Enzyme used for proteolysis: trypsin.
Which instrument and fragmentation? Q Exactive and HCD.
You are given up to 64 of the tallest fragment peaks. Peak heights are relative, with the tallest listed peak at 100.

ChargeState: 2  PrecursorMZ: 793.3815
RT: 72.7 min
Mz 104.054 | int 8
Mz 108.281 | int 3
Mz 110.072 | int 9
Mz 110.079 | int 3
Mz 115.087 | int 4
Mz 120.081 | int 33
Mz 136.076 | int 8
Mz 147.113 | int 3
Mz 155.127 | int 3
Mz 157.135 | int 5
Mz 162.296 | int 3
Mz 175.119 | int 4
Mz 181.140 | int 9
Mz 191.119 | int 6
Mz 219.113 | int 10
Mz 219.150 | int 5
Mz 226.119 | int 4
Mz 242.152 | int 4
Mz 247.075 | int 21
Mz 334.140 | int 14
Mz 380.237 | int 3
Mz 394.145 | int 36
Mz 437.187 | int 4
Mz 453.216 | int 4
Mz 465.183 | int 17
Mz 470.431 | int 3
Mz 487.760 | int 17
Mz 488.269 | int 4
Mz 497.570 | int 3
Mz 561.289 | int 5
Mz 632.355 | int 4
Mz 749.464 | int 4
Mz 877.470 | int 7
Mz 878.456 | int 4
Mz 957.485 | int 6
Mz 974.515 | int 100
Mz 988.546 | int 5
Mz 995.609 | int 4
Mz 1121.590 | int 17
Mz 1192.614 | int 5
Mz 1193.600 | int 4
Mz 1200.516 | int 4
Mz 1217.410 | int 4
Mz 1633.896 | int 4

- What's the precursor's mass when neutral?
  The m/z less the proton mass (1.00728), all multiplied by 2, is 1584.748 Da.

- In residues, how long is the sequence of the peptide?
  14 amino acid residues.

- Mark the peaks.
  104.054 is immonium M, 110.072 is immonium H, 120.081 is immonium F, 181.140 is y1, 191.119 is int FA-CO, 219.113 is int FA, 247.075 is b2, 334.140 is int DFA, 394.145 is b3, 437.187 is a4, 465.183 is b4, 487.760 is y9²⁺, 561.289 is y10²⁺, 632.355 is y5, 877.470 is y8, 957.485 is y9-NH3, 974.515 is y9, 1121.590 is y10, 1192.614 is y11

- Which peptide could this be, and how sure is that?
  MDFAFPGSTNSLHR[Label:13C(6)]
Confidence: 0.99

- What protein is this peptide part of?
  Integrin beta-4 (ITGB4, P16144), residues 1447 to 1460.

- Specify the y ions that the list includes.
  y1, y5, y8, y9, y10 and y11.